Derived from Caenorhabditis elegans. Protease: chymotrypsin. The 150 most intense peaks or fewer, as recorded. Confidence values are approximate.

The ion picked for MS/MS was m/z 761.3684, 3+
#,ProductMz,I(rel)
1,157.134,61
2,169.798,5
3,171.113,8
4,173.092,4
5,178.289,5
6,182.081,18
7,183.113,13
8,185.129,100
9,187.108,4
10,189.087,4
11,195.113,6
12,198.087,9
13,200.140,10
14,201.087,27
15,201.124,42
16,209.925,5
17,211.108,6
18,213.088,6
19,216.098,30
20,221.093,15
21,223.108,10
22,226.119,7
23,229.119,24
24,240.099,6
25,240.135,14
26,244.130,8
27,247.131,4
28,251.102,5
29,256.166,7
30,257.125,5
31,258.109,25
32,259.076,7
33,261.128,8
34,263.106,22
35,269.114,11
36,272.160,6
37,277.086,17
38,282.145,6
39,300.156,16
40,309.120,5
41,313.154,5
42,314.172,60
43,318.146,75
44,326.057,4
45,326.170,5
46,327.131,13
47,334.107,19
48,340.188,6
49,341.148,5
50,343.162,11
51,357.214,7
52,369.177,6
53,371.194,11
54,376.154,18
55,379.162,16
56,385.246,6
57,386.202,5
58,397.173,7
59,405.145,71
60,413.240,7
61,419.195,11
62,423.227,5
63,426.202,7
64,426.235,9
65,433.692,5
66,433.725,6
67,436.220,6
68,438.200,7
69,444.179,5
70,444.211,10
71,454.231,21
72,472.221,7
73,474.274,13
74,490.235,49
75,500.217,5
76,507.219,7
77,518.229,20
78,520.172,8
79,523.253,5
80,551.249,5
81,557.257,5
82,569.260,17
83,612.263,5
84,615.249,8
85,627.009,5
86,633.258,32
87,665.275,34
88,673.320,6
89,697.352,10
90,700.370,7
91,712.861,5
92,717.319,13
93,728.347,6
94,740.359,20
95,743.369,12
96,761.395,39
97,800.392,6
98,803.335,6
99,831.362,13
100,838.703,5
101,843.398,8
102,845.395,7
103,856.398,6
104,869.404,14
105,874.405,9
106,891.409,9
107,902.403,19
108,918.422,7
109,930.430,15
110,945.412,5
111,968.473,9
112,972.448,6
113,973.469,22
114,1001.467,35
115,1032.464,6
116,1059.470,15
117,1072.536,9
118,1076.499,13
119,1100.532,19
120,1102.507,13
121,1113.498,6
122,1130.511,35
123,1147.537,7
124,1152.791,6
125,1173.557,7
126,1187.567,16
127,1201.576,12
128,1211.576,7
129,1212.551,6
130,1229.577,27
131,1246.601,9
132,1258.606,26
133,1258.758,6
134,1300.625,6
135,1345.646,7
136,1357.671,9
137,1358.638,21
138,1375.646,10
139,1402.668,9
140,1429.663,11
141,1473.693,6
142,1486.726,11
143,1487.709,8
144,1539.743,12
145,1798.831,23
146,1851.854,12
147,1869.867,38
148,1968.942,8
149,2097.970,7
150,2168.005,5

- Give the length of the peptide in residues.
  Length: 21 residues.

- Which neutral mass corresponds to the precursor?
  2281.083 Da, the result of (m/z minus 1.00728) times 3.

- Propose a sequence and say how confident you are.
  LAEVASGDDRNSVVEKSQQSY (confident, 99%)

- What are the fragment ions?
  a2 157.134; y1 182.081; b2 185.129; int ASG-H2O 198.087; int ASG 216.098; y2-H2O 251.102; y2 269.114; int AEV-H2O 282.145; int AEV 300.156; b3 314.172; int VEK 357.214; int AEVA 371.194; y3-H2O 379.162; a4 385.246; y3 397.173; b4 413.240; y7-H2O 2+ 426.202; y4-H2O 507.219; y5 612.263; y12 2+ 712.861; y6 740.359; y15 2+ 856.398; y7 869.404; y16-NH3 2+ 891.409; y8 968.473; y20-NH3 2+ 1076.499; y13 1539.743; y16 1798.831; y17-H2O 1851.854; y17 1869.867; y18 1968.942; y19 2097.970

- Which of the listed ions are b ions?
  b2, b3 and b4.

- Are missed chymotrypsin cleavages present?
  The number of missed sites is 1: after L1.